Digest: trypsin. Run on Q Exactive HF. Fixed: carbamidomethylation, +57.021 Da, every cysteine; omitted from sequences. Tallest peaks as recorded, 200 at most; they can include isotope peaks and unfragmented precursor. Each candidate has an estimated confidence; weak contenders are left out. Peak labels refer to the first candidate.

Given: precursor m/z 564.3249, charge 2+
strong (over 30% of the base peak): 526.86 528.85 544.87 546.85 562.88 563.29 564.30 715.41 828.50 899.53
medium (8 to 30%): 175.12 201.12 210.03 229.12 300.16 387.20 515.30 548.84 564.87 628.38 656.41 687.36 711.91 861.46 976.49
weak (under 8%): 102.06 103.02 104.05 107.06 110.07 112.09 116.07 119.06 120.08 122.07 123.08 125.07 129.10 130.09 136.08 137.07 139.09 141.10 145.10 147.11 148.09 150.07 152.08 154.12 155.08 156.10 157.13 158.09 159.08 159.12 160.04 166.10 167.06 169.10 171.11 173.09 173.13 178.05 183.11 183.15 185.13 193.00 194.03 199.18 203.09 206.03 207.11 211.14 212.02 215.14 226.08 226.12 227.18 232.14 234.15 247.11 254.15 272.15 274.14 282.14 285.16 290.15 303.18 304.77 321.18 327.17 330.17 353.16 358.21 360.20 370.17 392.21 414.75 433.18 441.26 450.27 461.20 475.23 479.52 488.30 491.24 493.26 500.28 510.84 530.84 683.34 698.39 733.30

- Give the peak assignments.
  175.12 = y1 +R, 290.15 = y2 +D, 387.20 = y3 +P, 515.30 = y4 +K, 628.38 = y5 +L, 715.41 = y6 +S, 358.21 = y6^2+, 828.50 = y7 +L, 414.75 = y7^2+, 899.53 = y8 +A, 450.27 = y8^2+, 229.12 = b2 +DI, 300.16 = b3 +A, 158.09 = y1-NH3, 370.17 = y3-NH3, 698.39 = y6-NH3, 441.26 = y8-H2O^2+, 282.14 = b3-H2O, 201.12 = a2, 157.13 = int. IA-CO, 185.13 = int. IA, 112.09 = imm(R-NH3)

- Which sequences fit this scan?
  DIALSLKPDR
Estimated confidence: 99%